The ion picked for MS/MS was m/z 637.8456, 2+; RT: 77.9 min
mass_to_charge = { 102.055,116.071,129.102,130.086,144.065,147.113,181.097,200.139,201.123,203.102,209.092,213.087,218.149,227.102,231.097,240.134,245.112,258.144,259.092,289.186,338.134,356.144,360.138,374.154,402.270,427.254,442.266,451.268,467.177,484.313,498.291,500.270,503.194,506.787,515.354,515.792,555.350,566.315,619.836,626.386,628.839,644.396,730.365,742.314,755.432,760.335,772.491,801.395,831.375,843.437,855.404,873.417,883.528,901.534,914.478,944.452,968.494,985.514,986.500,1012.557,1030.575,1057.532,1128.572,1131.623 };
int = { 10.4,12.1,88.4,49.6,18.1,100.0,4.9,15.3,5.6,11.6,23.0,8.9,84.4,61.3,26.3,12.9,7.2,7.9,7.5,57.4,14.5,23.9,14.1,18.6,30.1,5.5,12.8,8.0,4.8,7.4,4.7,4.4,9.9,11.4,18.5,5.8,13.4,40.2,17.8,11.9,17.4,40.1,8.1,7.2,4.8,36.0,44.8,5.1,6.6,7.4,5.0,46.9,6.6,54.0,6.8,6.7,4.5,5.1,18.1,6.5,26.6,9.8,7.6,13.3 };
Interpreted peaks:
102.055 → immonium E
116.071 → a1
129.102 → y1-H2O
130.086 → y1-NH3
144.065 → b1
147.113 → y1
200.139 → y2-H2O
201.123 → y2-NH3
203.102 → int(TE-CO)
213.087 → int(TE-H2O)
218.149 → y2
227.102 → b2-H2O
231.097 → int(TE)
240.134 → int(EK-H2O)
245.112 → b2
258.144 → int(EK)
259.092 → int(EE)
289.186 → y3
356.144 → b3-H2O
360.138 → int(TEE)
374.154 → b3
402.270 → y4
427.254 → int(EILA)
442.266 → y8-H2O++
451.268 → y8++
484.313 → int(KEIL)
500.270 → int(EKEI)
503.194 → b4
506.787 → y9-H2O++
515.354 → y5
515.792 → y9++
566.315 → y10++
626.386 → y6-H2O
628.839 → parent-H2O++
644.396 → y6
760.335 → b6
772.491 → y7
855.404 → b7-H2O
873.417 → b7
883.528 → y8-H2O
901.534 → y8
968.494 → b8-H2O
986.500 → b8
1012.557 → y9-H2O
1030.575 → y9
1057.532 → b9
1128.572 → b10
1131.623 → y10
Suggested sequence: [Acetyl]-TTEEKEILAAK
Certainty: almost certain, 99%
Modified residues: acetylation on the N-terminus; Explained intensity: 89%; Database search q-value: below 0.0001; Precursor neutral mass: 1273.677 Da; Stretches of unproven order: none

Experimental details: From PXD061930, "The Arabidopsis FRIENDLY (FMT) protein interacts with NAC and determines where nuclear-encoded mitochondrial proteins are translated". The sample is from Arabidopsis thaliana. The sample: material: seedlings; time: 8 days growth, 6 h biotin labelling; medium: liquid medium; extract: streptavidin-purified biotinylated proteins, on-bead trypsin digest. Proteolytic enzyme: trypsin. Mass spectrometer: Q Exactive Plus.